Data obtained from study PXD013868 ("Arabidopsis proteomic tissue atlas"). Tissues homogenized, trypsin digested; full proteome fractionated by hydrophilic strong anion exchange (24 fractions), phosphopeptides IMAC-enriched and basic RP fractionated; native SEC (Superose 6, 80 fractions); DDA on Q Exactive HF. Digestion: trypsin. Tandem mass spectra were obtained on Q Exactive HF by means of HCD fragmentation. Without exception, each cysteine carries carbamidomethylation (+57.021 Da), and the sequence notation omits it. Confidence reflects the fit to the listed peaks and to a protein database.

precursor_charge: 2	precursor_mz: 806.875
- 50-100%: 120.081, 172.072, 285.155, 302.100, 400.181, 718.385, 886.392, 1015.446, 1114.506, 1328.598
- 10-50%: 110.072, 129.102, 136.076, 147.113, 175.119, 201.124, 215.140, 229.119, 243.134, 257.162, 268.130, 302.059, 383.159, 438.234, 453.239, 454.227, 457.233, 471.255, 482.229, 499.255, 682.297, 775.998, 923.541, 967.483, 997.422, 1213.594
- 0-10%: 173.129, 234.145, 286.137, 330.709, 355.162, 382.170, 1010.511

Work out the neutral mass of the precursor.
1611.735 Da, which is the difference m/z − 1.00728 multiplied by 2.

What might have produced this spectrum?
NGIDVVEGFEDGFSK
Certainty: high
Alternative assignments: nothing close

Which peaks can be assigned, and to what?
- y1, 147.11
- y2, 234.15
- y4, 438.23
- y6, 682.30
- y8, 886.39
- y9, 1015.45
- y10, 1114.51
- y11, 1213.59
- y12, 1328.60
- b2, 172.07
- b3, 285.16
- b4, 400.18
- b5, 499.26
- y1-H2O, 129.10
- y9-H2O, 997.42
- b3-NH3, 268.13
- b4-H2O, 382.17
- b4-NH3, 383.16
- b5-NH3, 482.23
- a3, 257.16
- a5, 471.26
- int ID-CO, 201.12
- int ID, 229.12
- int EDG, 302.10
- imm F, 120.08

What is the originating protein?
Inactive exonuclease DIS3L2 (SOV, Q0WPN0), residues 251 to 265 (other genes whose proteins hold it: 2).

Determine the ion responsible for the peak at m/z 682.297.
Ion: y6. m/z: 682.297. Corresponds to the last 6 residues (EDGFSK), charge 1+.

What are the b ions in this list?
b2, b3, b4 and b5.